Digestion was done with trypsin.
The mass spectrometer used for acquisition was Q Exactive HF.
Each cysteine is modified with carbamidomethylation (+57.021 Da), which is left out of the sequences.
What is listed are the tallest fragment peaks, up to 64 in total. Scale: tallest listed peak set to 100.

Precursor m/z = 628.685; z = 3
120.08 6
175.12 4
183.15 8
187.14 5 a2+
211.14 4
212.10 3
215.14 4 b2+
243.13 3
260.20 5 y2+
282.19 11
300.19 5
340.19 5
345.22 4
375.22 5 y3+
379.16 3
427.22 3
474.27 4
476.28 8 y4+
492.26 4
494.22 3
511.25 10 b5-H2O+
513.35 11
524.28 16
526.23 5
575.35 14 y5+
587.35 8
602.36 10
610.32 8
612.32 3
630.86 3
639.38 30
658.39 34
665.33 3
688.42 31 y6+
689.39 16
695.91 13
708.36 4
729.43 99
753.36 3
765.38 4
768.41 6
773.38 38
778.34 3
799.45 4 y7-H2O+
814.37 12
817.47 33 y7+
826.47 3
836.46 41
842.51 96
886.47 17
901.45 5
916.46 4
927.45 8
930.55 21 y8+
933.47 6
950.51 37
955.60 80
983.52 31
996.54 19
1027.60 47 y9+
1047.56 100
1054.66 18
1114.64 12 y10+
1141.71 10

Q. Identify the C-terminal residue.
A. Lysine [K].

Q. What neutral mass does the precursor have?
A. 1883.033 Da, which is the difference m/z − 1.00728 multiplied by 3.

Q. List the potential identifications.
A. TLAENAGLSPLEIVTDLK [0.99]

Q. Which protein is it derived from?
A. T-complex protein 1 subunit delta (BN1205_020320, B6KDJ0, Toxoplasma gondii), residues 467 to 484.

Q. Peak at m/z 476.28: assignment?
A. The ion y4+ gives the peak at m/z 476.28; it corresponds to the last 4 residues (TDLK), charge 1+.

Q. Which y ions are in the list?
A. y2, y3, y4, y5, y6, y7, y8, y9 and y10.